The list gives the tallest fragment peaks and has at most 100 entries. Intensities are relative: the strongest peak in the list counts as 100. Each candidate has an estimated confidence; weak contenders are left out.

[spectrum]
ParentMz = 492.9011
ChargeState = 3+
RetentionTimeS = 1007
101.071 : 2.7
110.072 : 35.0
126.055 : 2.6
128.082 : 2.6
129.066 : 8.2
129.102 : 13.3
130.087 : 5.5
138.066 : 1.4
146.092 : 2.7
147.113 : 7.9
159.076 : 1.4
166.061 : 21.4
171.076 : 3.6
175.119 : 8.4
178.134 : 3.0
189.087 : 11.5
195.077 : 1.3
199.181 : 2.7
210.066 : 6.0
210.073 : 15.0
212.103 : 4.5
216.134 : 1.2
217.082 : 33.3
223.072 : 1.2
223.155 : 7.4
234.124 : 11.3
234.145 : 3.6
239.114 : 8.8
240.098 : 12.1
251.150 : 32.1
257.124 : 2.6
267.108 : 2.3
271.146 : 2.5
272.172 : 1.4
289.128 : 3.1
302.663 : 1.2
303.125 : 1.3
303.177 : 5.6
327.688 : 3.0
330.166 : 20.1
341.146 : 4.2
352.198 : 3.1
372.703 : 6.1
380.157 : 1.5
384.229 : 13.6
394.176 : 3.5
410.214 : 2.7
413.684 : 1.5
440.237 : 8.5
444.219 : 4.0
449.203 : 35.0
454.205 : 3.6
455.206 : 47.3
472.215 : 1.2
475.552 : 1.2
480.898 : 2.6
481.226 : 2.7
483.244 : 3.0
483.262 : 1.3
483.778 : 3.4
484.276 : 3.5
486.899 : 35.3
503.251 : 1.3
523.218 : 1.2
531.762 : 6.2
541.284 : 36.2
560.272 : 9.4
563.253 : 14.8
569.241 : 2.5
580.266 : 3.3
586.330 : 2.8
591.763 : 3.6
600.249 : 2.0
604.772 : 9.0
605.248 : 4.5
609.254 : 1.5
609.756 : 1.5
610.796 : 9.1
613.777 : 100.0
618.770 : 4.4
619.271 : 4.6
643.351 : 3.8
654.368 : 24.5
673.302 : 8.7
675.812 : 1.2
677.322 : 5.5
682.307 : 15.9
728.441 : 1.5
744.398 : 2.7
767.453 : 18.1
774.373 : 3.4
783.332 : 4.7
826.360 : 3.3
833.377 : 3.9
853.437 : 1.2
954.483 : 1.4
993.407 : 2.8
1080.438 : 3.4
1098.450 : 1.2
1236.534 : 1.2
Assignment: LHTGERPYEC[+57.0215]SK
Certainty: likely, 80%
Other contenders: IHTGERPYEC[+57.0215]SK, long shot, 15%
Neutral mass: 1475.681 Da
Labelled peaks (top candidate):
147.113 y1+
234.145 y2+
394.176 y3+
523.218 y4+
783.332 y6+
563.253 y9++
613.777 y10++
682.307 y11++
455.206 y11+++
251.150 b2+
352.198 b3+
954.483 b8+
129.102 y1-H2O+
130.087 y1-NH3+
216.134 y2-H2O+
604.772 y10-H2O++
673.302 y11-H2O++
223.155 a2+
486.899 precursor-H2O+++
444.219 int(TGER)
110.072 imm. H

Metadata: Sample organism: Homo sapiens. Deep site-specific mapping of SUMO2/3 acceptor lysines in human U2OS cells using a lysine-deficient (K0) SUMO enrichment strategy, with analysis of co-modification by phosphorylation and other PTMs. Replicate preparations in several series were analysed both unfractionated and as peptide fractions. The sample: strain: U2OS; material: cells; method: Q Exactive HF; fraction: F1. Enzyme: trypsin. Ion dissociation was performed by HCD.